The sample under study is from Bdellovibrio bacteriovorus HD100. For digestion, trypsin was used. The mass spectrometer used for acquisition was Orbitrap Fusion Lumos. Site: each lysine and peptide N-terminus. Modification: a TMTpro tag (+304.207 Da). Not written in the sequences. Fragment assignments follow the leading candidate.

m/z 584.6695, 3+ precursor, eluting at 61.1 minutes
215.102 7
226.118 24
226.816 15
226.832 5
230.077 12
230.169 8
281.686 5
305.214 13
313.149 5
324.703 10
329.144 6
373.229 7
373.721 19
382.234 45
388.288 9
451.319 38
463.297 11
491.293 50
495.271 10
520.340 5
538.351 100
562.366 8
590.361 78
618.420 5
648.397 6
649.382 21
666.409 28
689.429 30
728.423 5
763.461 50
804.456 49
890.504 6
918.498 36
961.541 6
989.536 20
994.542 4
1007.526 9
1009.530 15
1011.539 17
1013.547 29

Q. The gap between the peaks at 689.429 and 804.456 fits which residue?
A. Observed 115.027, residue mass 115.027, matched to aspartate (D).

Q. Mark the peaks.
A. [(451.319, "y1"), (538.351, "y2"), (666.409, "y3"), (763.461, "y4"), (382.234, "y4++"), (491.293, "b1"), (590.361, "b2"), (689.429, "b3"), (804.456, "b4"), (918.498, "b5"), (989.536, "b6"), (520.340, "y2-H2O"), (648.397, "y3-H2O"), (649.382, "y3-NH3"), (324.703, "y3-H2O++"), (373.229, "y4-H2O++"), (373.721, "y4-NH3++"), (463.297, "a1"), (562.366, "a2"), (890.504, "a5"), (961.541, "a6"), (215.102, "int VD"), (226.118, "int PQ"), (230.077, "int DN"), (313.149, "int PQS"), (329.144, "int VDN"), (305.214, "tag ion")]

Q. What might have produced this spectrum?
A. WVVDNAPQSK
Probability correct: 99%

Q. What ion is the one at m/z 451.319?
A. m/z 451.319 is due to y1, that is, the last residue (K), charge 1+.

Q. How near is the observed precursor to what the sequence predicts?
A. Computed m/z 584.6694, giving +0.2 ppm error.

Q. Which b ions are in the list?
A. b1, b2, b3, b4, b5 and b6.